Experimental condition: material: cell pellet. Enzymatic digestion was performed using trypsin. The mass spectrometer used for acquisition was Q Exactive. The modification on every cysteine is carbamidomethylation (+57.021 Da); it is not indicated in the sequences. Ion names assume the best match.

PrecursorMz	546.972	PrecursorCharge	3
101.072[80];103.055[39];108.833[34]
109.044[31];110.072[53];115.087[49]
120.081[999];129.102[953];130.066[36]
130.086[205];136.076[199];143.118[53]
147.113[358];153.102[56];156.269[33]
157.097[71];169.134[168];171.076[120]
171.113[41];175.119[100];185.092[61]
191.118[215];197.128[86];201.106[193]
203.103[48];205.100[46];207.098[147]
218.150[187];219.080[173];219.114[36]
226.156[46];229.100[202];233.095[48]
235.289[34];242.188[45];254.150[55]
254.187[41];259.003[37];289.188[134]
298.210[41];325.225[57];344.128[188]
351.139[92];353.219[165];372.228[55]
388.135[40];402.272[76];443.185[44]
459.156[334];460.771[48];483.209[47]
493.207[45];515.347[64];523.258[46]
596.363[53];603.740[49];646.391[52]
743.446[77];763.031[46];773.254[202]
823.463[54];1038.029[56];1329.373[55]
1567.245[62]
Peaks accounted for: y1 (147.113); y2 (218.150); y3 (289.188); y4 (402.272); y6 (646.391); y7 (743.446); y7^2 (372.228); b2 (242.188); y1-18 (129.102); y1-17 (130.086)
Possible identities: {"IKPVPMDDPMILAAK": "confident"}
Theoretical neutral mass: 1637.8885 Da
Backbone bonds with an ion: 7 of 14
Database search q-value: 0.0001
Source protein: ATP-dependent 6-phosphofructokinase (pfkA, A0A0B7GSK3)
Protein positions: 337-351
Order taken from the database: I1-K2, P3-D8, M10-I11